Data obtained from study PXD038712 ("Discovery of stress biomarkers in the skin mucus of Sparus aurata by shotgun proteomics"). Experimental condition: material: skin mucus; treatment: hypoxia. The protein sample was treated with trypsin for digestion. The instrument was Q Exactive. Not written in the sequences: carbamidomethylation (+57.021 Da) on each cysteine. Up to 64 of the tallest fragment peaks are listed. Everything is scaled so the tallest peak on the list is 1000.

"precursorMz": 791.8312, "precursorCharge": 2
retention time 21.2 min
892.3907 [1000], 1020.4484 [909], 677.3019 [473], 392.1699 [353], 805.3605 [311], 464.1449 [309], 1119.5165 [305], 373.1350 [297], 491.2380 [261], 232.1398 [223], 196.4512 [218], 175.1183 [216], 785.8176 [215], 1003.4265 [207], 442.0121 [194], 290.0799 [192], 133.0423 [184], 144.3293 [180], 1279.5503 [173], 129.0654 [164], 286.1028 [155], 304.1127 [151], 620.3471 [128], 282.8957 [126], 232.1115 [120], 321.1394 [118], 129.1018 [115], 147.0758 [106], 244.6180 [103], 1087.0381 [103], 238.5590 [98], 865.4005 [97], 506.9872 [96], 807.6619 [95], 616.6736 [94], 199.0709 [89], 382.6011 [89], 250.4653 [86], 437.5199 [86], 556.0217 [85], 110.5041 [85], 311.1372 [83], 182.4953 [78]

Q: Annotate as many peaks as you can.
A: 175.1183: y1 +R, 232.1398: y2 +G, 392.1699: y3 +C, 491.2380: y4 +V, 677.3019: y6 +GE, 805.3605: y7 +Q, 892.3907: y8 +S, 1020.4484: y9 +Q, 1119.5165: y10 +V, 1279.5503: y11 +C, 304.1127: b3 +SSE, 464.1449: b4 +C, 1003.4265: y9-17, 286.1028: b3-18, 147.0758: a2, 290.0799: internal EC, 133.0423: Imm-C(cam)

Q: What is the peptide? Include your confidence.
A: SSECVQSQGEVCGR
Est. probability: 99%
Runners-up: none in contention

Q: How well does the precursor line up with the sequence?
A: Referenced to the computed m/z of 791.8329, the error is -2.1 ppm.

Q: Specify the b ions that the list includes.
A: b3 and b4.

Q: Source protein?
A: Uncharacterized LOC115581327 (LOC115581327, A0A671UD28), residues 511 to 524 (other genes whose proteins hold it: 11).